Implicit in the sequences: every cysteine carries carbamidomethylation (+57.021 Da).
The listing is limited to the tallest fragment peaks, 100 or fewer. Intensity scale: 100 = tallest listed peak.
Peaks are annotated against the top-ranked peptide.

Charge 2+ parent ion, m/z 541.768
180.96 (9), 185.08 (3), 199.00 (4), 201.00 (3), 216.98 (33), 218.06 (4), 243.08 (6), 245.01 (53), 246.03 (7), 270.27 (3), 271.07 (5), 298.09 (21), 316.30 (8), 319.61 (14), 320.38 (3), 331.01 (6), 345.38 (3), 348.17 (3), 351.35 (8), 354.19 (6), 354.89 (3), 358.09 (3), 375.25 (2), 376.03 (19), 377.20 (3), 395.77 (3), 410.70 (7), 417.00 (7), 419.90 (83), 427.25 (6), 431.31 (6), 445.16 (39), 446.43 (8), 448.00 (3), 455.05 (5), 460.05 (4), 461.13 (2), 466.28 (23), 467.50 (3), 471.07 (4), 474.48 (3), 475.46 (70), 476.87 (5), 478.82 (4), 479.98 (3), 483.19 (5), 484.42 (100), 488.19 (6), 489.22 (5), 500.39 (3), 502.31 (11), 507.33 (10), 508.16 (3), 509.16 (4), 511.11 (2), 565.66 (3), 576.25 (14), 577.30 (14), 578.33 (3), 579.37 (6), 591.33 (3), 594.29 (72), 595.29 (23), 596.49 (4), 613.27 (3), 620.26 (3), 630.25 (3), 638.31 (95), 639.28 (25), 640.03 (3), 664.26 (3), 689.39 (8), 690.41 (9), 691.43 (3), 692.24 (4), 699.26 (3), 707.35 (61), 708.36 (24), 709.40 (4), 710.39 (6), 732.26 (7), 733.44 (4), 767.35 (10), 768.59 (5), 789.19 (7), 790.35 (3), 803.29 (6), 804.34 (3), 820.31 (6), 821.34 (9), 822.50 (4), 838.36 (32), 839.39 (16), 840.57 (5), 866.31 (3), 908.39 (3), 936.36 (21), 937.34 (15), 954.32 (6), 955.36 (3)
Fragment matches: 484.42 (y8(2+)) | 419.90 (y7(2+)) | 594.29 (y5) | 707.35 (y6) | 245.01 (b2) | 216.98 (a2) | 838.36 (y7) | 708.36 (y6+i) | 595.29 (y5+i) | 298.09 (y5(2+)) | 936.36 (b8) | 376.03 (b3) | 839.39 (y7+i) | 937.34 (b8+i) | 577.30 (y5-NH3) | 576.25 (b5 or y5-H2O) | 507.33 (y4) | 690.41 (y6-NH3) | 821.34 (y7-NH3) | 689.39 (y6-H2O) | 732.26 (b6) | 733.44 (b6+i) | 822.50 (y7-NH3+i) | 691.43 (y6-NH3+i) | 508.16 (y4+i) | 358.09 (b3-H2O) | 377.20 (b3+i) | 578.33 (y5-NH3+i)
Rank 1: DEMLSRGFK
Conf.: 99%
Also possible: none close
Mods: none; Elemental formula: C46H75N13O15S; Calculated monoisotopic mass: 1081.5226 Da; Bonds covered: 7 of 8; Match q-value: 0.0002; Species: Schizosaccharomyces pombe; Precursor neutral mass: 1081.521 Da; Residues whose order the peaks leave open: G7-F8

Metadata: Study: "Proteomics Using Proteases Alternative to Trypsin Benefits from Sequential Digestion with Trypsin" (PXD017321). Organism(s): Schizosaccharomyces pombe OY26. Sample details: strain: oy26; material: whole cell lysate; extract: in-gel digest with AspN. Protein digestion was performed with Asp-N. Mass spectrometer: LTQ Orbitrap Elite. Fragmentation method: CID. The fragment scans are low resolution (about ±0.5 m/z).